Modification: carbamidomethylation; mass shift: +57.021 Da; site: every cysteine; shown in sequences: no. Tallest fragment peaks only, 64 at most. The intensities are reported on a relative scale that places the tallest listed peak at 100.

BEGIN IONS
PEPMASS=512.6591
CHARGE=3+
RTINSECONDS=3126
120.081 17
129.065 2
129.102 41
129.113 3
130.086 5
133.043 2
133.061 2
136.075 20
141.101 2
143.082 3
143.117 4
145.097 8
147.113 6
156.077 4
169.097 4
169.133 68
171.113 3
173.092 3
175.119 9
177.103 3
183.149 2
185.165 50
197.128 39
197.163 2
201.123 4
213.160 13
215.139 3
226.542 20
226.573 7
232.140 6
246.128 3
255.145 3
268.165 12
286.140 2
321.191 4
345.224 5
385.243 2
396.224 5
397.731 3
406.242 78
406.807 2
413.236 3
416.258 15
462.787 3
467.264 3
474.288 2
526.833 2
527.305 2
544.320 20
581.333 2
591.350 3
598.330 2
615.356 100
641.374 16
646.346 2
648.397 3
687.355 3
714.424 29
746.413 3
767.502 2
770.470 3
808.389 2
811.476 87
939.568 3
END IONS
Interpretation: KLLEIGIKPAGLGAR
Assignment confidence: secure
Other candidates: none found
Modified residues: none
Mass error: -0.3 ppm
Explained intensity: 19%
Bond coverage: 8 of 14
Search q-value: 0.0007
From protein: Aminomethyltransferase (gcvT, H9UCE8)
Organism: Fervidobacterium pennivorans
Measured neutral mass: 1534.955 Da
Residues the ladder does not order: K1-L3, G6-I7, A10-G11, L12-A14
Peak labels:
- 169.133: b3-H2O²⁺
- 544.320: y6
- 641.374: y7
- 416.258: y4
- 175.119: y1
- 321.191: y7²⁺
- 129.113: immonium R
- 939.568: y10
- 591.350: y12²⁺
- 767.502: b7
- 526.833: y11²⁺
- 385.243: y8²⁺

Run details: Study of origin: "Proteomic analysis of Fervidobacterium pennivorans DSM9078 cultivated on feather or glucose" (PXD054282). The origin of the sample is Fervidobacterium pennivorans DSM 9078. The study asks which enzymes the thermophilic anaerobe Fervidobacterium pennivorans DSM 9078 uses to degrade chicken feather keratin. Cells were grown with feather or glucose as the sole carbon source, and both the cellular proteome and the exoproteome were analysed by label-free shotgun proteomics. Sample conditions: strain: DSM 9078; genome: CP003260. The peptides result from digestion with trypsin. Note that the instrument was Orbitrap Exploris 480.